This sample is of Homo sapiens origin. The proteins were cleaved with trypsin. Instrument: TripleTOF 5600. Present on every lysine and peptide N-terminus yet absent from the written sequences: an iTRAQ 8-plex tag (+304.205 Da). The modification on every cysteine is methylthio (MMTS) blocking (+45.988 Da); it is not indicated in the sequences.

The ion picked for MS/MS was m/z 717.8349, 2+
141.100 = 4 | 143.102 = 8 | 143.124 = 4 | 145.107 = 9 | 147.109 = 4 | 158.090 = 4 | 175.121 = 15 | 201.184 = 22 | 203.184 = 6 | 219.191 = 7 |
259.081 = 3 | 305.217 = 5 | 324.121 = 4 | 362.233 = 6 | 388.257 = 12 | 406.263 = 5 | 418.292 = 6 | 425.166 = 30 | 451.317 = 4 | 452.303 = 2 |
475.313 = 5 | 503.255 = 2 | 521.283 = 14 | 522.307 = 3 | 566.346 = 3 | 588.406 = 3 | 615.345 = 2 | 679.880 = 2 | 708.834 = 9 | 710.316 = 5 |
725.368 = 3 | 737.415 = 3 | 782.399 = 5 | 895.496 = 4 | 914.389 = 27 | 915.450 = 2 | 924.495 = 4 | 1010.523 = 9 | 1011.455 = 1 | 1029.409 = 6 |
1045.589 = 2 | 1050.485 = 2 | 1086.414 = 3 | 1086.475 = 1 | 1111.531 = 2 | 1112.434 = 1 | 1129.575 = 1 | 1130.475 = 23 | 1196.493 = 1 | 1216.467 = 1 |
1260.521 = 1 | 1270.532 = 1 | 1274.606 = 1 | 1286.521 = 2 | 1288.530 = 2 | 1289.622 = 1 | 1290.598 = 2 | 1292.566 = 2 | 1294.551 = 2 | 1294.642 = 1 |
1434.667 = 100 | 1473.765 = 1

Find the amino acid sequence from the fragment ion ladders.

Taking the precursor at m/z 717.8349 with its charge of 2+, we get a neutral mass of 1433.655 Da.

y ladder, starting at 19.018 for water plus a proton, read from the C-terminus:
y1 175.121: +156.103 = R
y2 324.121: +149.000 = C(+45.99)
y3 425.166: +101.045 = T
y(n) 914.389: +489.223 = an open gap
y(n) 1029.409: +115.020 = D
Between the last y ion and the whole peptide (MH+): 405.25 = T with the terminal +304.21

Reading the b ions from the N-terminus, with a proton (1.007) as the start:
b1 406.263: +405.256 = T with the terminal +304.21
b2 521.283: +115.020 = D
b4 725.368: +204.085 = perhaps F + G (order unknown)
b5 782.399: +57.031 = G
b6 895.496: +113.097 = L/I
b7 1010.523: +115.027 = D
Step from the final b ion to the whole peptide (MH+ - H2O): 406.13 = an open gap

Putting the steps together: TD<gap 204.085>GLDTCR. This is not a full sequence. L = Leu or Ile.

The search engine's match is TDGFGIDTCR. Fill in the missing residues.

The gap of 204.085 is GF, calculated 204.090.
The whole peptide comes to 1433.659 Da, against 1433.655 measured.

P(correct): 99%
What each peak is: 158.09 -> y1-NH3, 175.12 -> y1, 305.22 -> whole tag, 324.12 -> y2, 406.26 -> b1, 425.17 -> y3, 521.28 -> b2, 708.83 -> prec-H2O++, 725.37 -> b4, 782.40 -> b5, 895.50 -> b6, 914.39 -> y8, 1010.52 -> b7, 1029.41 -> y9, 1434.67 -> prec